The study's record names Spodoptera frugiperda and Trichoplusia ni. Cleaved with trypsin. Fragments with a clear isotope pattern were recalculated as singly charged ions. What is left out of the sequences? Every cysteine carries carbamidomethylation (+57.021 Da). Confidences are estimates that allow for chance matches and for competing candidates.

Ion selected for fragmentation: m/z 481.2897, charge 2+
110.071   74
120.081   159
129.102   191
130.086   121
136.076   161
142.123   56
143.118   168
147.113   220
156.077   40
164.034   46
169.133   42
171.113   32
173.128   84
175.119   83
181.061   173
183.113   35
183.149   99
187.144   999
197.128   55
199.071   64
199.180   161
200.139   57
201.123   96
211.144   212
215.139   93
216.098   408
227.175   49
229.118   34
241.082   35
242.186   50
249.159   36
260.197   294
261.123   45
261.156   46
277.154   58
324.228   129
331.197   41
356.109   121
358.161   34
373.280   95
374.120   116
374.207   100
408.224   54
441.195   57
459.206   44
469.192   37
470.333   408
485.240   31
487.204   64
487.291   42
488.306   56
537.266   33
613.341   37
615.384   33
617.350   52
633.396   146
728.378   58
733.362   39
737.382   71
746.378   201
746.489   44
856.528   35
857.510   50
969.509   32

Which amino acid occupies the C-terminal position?
Lysine, symbol K.

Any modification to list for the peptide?
No, there is none to report.

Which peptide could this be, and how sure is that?
SQIYPLLK, 0.99

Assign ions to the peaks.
{"129.102": "y1-H2O", "130.086": "y1-NH3", "136.076": "immonium Y", "147.113": "y1", "199.071": "b2-NH3", "216.098": "b2", "242.186": "y2-H2O", "260.197": "y2", "324.228": "PLL internal", "373.280": "y3", "374.207": "IYP internal", "470.333": "y4", "487.291": "IYPL internal", "633.396": "y5", "857.510": "y7-NH3"}

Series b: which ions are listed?
b2.

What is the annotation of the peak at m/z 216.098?
m/z 216.098 is labelled b2, which refers to the first 2 residues (SQ), charge 1+.